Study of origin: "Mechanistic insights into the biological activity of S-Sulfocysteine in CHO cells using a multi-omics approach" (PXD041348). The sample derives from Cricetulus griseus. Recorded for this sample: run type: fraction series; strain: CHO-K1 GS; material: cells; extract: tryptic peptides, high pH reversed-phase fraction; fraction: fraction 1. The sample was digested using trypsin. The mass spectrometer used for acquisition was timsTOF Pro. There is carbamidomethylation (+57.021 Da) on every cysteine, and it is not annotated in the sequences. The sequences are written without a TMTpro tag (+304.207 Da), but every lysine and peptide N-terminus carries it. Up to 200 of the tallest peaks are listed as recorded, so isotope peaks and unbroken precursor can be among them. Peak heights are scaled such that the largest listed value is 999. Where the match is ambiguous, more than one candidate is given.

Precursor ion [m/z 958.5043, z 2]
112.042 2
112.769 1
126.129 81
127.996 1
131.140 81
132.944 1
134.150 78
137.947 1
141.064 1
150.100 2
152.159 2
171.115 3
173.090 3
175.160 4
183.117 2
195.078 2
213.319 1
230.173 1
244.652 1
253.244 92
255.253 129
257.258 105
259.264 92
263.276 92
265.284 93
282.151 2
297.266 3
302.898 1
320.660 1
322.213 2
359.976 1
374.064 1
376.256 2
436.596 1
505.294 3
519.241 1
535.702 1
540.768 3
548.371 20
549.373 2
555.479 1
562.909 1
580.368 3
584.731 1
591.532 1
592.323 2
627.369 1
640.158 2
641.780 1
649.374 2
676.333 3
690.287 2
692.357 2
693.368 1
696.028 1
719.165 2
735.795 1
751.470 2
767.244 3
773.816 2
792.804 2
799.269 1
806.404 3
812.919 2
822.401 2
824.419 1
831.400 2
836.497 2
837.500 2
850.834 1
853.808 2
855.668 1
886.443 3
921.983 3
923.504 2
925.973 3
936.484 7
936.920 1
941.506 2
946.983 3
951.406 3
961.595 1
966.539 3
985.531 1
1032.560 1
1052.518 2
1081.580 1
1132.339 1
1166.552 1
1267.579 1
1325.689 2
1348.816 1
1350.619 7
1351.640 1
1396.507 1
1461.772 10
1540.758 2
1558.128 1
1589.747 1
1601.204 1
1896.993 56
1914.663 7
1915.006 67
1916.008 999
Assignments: 126.129 = reporter, 131.140 = reporter, 134.150 = reporter, 376.256 = b(1), 505.294 = b(2), 548.371 = y(2), 549.373 = y(2) iso1, 592.323 = b(3), 822.401 = b(5), 966.539 = y(6), 1166.552 = b(8), 1267.579 = b(9), 1350.619 = b(10)-H2O, 1351.640 = b(10)-NH3, 1540.758 = y(11), 1916.008 = p
Suggested sequence: AESTEQESTTPK
Confidence: tentative, 60%
Lower-ranked matches: something else [tentative, 40%]
Measured neutral mass: 1914.994 Da